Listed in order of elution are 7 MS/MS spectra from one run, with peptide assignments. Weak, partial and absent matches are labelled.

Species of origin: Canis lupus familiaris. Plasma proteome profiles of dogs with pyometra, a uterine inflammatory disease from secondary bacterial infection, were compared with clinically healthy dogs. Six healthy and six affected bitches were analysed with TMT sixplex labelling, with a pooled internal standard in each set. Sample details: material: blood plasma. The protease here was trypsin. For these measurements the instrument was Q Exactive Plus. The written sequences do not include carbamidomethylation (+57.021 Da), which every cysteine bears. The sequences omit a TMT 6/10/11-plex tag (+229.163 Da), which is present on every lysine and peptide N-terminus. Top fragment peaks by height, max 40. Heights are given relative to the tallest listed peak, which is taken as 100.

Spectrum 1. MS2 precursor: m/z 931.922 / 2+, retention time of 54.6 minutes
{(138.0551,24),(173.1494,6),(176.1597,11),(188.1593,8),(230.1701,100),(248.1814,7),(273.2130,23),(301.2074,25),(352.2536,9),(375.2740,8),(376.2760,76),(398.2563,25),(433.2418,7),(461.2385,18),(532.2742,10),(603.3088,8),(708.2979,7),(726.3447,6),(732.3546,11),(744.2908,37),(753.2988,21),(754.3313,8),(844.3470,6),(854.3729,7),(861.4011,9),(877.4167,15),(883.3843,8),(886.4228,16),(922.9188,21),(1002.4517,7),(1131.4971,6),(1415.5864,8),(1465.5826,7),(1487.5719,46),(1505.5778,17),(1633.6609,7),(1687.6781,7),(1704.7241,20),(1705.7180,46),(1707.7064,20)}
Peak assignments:
230.1701,cleaved tag
273.2130,a1
301.2074,b1
376.2760,y1
433.2418,a2
461.2385,b2
532.2742,b3
603.3088,b4
732.3546,b5
861.4011,b6
922.9188,p-18^2
1002.4517,y7
1131.4971,y8
1487.5719,b12
Top candidate: ACAAEESGANCDK with a sodium ion in place of a proton (+21.982 Da); the site is not settled - good
Protein's organism: Canis lupus | Neutral mass: 1861.829 Da

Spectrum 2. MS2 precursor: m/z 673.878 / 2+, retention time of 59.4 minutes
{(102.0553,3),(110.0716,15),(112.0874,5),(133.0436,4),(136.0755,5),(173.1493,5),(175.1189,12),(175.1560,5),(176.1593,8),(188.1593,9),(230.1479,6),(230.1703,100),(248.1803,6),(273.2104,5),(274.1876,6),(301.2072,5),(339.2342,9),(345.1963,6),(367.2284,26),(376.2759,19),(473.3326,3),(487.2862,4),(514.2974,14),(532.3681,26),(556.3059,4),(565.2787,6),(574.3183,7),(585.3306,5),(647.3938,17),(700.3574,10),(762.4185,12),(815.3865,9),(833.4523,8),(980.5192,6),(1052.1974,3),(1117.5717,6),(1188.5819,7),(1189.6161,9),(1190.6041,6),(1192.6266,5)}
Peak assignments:
110.0716,immonium H
230.1703,cleaved tag
339.2342,a1
367.2284,b1
376.2759,y1
514.2974,b2
532.3681,y3
585.3306,b3
647.3938,y4
700.3574,b4
762.4185,y5
815.3865,b5
833.4523,y6
980.5192,y7
Top candidate: HFAN(+0.98)DGVK - firm
Modified residues: deamidation on N4 | Calculated mass: 1345.7396 Da | Share of listed intensity explained: 65% | Backbone bonds with an ion: 6 of 7 | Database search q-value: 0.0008 | Protein's organism: Canis lupus | Neutral mass: 1345.741 Da | Order taken from the database: G6-V7

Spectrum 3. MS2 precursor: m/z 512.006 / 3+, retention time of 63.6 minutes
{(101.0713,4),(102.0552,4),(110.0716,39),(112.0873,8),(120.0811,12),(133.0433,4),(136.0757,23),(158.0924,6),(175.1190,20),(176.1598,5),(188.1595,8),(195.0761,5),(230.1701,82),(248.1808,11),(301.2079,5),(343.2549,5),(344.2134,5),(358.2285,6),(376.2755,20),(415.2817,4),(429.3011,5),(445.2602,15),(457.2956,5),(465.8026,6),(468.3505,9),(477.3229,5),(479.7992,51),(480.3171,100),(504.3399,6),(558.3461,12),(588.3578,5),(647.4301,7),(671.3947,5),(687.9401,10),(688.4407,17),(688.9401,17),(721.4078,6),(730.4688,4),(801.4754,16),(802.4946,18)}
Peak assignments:
101.0713,immonium Q
102.0552,immonium E
230.1701,cleaved tag
343.2549,b1
344.2134,y4-17^2
376.2755,y1
415.2817,b3^2
457.2956,b4-17^2
465.8026,b4^2
504.3399,y2
Top candidate: LKETVQK isolated at M+1 - fair
Neutral mass: 1532.996 Da (M+1 peak)

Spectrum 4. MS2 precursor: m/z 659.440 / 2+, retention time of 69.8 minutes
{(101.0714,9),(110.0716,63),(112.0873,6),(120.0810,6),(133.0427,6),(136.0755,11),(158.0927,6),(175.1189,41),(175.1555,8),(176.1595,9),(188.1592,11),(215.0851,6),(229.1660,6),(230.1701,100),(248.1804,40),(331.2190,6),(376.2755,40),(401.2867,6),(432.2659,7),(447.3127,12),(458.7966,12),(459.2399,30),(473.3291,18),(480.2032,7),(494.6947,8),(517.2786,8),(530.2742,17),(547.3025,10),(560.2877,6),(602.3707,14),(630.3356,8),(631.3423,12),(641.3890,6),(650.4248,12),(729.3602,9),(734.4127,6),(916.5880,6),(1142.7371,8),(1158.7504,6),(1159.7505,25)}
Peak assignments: no ion series assigned
Top candidate: no reliable match
Neutral mass: 1316.865 Da

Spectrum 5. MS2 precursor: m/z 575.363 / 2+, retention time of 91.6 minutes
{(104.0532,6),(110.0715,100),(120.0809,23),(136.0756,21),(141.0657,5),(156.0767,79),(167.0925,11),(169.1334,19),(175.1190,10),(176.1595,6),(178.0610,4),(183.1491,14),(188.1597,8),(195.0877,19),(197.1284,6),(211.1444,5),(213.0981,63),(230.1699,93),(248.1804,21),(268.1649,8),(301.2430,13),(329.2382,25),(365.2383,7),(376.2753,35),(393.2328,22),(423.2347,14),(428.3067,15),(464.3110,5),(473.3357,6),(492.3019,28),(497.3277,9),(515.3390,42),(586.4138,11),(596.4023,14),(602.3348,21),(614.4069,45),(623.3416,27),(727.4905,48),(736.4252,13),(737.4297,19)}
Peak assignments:
110.0715,immonium H
156.0767,y1
183.1491,int. LP-28
195.0877,y2-18
211.1444,int. LP
213.0981,y2
230.1699,cleaved tag
268.1649,int. PIG
301.2430,a1
329.2382,b1
423.2347,y4
428.3067,b2
497.3277,b3-18
515.3390,b3
586.4138,a4
596.4023,b4-18
614.4069,b4
727.4905,b5
Top candidate: VVSVLPIGH - firm
Modified residues: only the fixed ones | Calculated mass: 1148.7120 Da | Share of listed intensity explained: 66% | Backbone bonds with an ion: 7 of 8 | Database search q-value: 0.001 | Neutral mass: 1148.711 Da | Order taken from the database: P6-I7

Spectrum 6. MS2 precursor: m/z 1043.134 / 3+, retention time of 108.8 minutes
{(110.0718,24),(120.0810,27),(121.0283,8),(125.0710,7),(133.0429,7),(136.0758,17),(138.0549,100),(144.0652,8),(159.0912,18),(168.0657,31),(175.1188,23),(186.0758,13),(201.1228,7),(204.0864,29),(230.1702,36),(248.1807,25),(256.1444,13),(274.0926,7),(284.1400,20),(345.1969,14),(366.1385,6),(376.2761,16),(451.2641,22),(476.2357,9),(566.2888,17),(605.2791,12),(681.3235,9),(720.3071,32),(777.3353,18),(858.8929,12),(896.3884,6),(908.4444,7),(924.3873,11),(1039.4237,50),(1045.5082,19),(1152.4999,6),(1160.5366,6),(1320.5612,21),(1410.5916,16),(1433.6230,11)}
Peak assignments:
110.0718,immonium H
120.0810,immonium F
133.0429,immonium C(cam)
136.0758,immonium Y
159.0912,immonium W
175.1188,y1
201.1228,int. IS
230.1702,cleaved tag
256.1444,int. PW-28
284.1400,int. PW
345.1969,b1
451.2641,y3
476.2357,b2
566.2888,y4
605.2791,b3
681.3235,y5
720.3071,b4
777.3353,b5
858.8929,y13^2
908.4444,y7
924.3873,b6
1039.4237,b7
1045.5082,y8
1152.4999,b8
1160.5366,y9
1320.5612,y10
1410.5916,b11
1433.6230,y11
Top candidate: DMEDGFDISGNPWICDHNLDDLYR isolated at M+1 - firm
Modified residues: only the fixed ones | Calculated mass: 3125.3698 Da | Share of listed intensity explained: 65% | Backbone bonds with an ion: 18 of 23 | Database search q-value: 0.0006 | Neutral mass: 3126.380 Da (M+1 peak) | Order taken from the database: S9-N11, P12-W13, N18-L19, L22-Y23

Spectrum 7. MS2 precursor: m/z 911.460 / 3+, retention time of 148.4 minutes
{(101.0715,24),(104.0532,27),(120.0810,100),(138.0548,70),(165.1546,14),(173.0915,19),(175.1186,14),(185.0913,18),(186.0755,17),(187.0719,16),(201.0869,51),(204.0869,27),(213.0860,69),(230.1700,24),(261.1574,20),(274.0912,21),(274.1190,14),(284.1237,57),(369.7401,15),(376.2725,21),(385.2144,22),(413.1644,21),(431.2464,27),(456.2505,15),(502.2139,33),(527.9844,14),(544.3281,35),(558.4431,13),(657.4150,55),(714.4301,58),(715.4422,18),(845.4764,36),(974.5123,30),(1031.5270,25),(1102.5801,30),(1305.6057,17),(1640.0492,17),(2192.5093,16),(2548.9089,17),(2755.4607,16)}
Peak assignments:
104.0532,immonium M
120.0810,immonium F
185.0913,int. PD-28
187.0719,int. EG
201.0869,y2-18
213.0860,int. PD
230.1700,cleaved tag
261.1574,int. IF
284.1237,int. PDA
413.1644,int. PDAE
431.2464,b2
502.2139,y5
544.3281,b3
657.4150,b4
714.4301,b5
845.4764,b6
974.5123,b7
1031.5270,b8
1102.5801,b9
Top candidate: NSLLGMEGAN(+0.98)SIFSGFLLFPDAEA isolated at M+2 - fair; else NSLLGMEGANSIFSGFLLFPDAEA isolated at M+3 - speculative
The 1 Da shift has two readings: isotope or deamidation.
Neutral mass: 2731.358 Da (M+2 peak)